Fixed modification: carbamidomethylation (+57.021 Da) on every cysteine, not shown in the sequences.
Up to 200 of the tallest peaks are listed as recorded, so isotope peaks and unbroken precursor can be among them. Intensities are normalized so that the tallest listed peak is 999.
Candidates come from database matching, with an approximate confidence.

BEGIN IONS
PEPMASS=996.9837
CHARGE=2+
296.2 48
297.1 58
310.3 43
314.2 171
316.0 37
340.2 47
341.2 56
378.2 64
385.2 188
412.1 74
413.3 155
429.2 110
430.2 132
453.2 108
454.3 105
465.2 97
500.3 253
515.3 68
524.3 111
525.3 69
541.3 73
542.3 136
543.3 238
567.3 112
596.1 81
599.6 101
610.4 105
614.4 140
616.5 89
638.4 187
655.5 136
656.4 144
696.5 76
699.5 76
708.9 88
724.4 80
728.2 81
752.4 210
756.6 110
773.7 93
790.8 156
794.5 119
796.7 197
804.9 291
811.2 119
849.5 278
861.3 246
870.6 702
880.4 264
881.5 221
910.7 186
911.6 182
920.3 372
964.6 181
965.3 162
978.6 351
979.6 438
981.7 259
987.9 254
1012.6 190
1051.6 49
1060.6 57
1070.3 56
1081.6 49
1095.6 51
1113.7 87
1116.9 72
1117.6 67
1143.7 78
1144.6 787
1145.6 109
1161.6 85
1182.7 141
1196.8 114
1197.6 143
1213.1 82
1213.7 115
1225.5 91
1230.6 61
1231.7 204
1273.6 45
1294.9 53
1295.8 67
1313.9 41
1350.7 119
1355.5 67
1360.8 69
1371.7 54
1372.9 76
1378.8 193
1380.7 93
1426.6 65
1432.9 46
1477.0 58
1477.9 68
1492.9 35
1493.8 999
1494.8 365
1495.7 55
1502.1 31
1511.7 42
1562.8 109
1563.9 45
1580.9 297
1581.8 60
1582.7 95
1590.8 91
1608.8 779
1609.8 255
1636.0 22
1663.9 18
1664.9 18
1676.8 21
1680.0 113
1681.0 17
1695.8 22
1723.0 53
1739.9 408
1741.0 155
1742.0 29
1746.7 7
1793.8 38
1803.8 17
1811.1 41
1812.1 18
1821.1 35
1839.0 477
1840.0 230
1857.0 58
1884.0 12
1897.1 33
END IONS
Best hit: FR[Label:13C(6)15N(4)]VPQNQTYSFDDMVK[Label:13C(6)15N(2)] [99%]
Chemical formula: C76[13C]12H131N17[15N]6O27S
Calculated monoisotopic mass: 1991.9530 Da
Precursor mass error: -0.1 ppm
Explained intensity: 55%
Source protein: Glutamate--tRNA ligase (gltX, A6QEI0)
Location: 157-172
Taxon: Staphylococcus aureus
Precursor neutral mass: 1991.953 Da
Residues whose order the peaks leave open: F1-R2, P4-Q5
Labelled peaks:
1493.8	b_12
1144.6	b_9
1608.8	b_13
870.6	b_14(2+)
1839.0	b_15
1739.9	b_14
920.3	b_15(2+)
1494.8	b_12 13C
1580.9	y_13
849.5	y_7
880.4	b_7
981.7	b_8
1609.8	b_13 13C
987.9	prec-H2O(2+)
500.3	y_4
1840.0	b_15 13C
752.4	b_6
1231.7	b_10
1378.8	b_11
1012.6	y_8
385.2	y_3
638.4	b_5
964.6	b_8-NH3
314.2	b_2
413.3	b_3
1741.0	b_14 13C
1213.7	b_10-H2O
1680.0	y_14
1145.6	b_9 13C
1562.8	y_13-H2O
610.4	a_5
1590.8	b_13-H2O
1113.7	y_9
724.4	a_6
1360.8	b_11-H2O
1581.8	y_13 13C
297.1	b_2-NH3
1723.0	b_14-NH3
1095.6	y_9-H2O
296.2	b_2-H2O
1821.1	b_15-H2O
1681.0	y_14 13C

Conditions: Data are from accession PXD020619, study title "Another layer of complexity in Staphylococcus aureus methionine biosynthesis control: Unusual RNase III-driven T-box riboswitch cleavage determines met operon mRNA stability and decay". This sample is of Staphylococcus aureus subsp. aureus str. Newman origin. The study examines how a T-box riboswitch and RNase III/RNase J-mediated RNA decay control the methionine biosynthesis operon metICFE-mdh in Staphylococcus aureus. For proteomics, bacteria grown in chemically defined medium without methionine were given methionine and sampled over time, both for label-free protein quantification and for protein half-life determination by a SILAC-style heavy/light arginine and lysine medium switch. Cleaved with trypsin. The fragment scans are low resolution (about ±0.5 m/z).